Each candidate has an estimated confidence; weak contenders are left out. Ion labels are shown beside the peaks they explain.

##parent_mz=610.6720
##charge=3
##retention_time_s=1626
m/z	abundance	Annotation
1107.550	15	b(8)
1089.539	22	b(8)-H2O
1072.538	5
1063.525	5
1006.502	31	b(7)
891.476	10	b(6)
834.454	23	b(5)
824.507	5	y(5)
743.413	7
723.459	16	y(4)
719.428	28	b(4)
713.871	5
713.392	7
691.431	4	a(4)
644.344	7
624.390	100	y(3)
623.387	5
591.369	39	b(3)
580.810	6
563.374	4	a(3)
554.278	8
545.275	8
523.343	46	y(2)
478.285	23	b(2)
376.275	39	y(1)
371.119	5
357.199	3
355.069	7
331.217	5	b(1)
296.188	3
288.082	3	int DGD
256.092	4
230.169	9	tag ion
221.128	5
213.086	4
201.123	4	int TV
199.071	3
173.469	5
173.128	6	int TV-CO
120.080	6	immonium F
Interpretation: (tmt)-TFLQDGDTVTFK(tmt)
Probability correct: 99%
Mods: a TMT 6/10/11-plex tag on the N-terminus and a TMT 6/10/11-plex tag on K12; Molecular formula: C78[13C]8H134N16[15N]2O25; Calculated mass: 1828.9977 Da; Matched intensity: 81%; Source protein: Fumarylacetoacetase (CTHT_0044780, G0S971); Position in protein: 403-414; Taxon: Chaetomium thermophilum

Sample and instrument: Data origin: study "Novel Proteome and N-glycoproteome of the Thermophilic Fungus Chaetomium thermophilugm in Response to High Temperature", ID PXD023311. Source organism: Thermochaetoides thermophila. The sample: strain: CGMCC 3.17990; material: mycelium; medium: CCM medium; time: 3 days growth; temperature: 30, 50 and 55 °C mixed in one TMT set; fraction: 5. Proteins were subjected to digestion with trypsin. How were the spectra acquired? On Q Exactive Plus, using HCD.